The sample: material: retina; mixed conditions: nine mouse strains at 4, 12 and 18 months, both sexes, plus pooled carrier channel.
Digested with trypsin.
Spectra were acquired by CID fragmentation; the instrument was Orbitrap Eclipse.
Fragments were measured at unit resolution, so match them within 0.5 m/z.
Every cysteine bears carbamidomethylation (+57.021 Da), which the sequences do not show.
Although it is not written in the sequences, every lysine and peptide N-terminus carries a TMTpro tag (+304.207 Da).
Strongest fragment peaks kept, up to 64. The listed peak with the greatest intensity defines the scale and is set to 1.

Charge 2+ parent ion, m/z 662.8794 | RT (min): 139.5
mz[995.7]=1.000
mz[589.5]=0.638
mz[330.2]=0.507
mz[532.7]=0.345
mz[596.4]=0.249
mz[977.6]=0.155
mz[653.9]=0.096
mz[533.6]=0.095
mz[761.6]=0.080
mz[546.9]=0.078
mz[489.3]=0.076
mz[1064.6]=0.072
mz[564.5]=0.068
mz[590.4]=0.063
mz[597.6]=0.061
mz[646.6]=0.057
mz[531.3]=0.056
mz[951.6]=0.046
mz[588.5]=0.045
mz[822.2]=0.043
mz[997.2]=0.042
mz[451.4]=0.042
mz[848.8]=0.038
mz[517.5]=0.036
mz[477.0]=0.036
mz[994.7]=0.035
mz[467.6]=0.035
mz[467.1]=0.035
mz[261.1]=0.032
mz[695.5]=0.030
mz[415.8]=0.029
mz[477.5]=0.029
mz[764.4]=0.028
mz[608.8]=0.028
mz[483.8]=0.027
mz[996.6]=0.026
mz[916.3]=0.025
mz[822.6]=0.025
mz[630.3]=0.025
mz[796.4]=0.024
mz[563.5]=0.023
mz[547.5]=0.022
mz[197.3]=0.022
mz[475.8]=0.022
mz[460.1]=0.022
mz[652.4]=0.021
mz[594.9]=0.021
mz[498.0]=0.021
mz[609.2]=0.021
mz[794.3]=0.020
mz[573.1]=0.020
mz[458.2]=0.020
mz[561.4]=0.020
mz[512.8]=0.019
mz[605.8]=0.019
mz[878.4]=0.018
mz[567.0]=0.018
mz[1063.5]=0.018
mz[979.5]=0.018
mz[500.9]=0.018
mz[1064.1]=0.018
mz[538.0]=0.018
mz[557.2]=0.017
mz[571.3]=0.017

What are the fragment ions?
  330.2 y3
  695.5 y6
  794.3 y7
  761.6 b4
  995.7 b6
  977.6 b6-H2O
  653.9 parent-H2O(2+)
  996.6 b6 M+1

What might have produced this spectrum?
1. IIVMSFPVD | confident, 99%

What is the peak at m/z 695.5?
That peak, m/z 695.5, is y6: the last 6 residues (MSFPVD), charge 1+.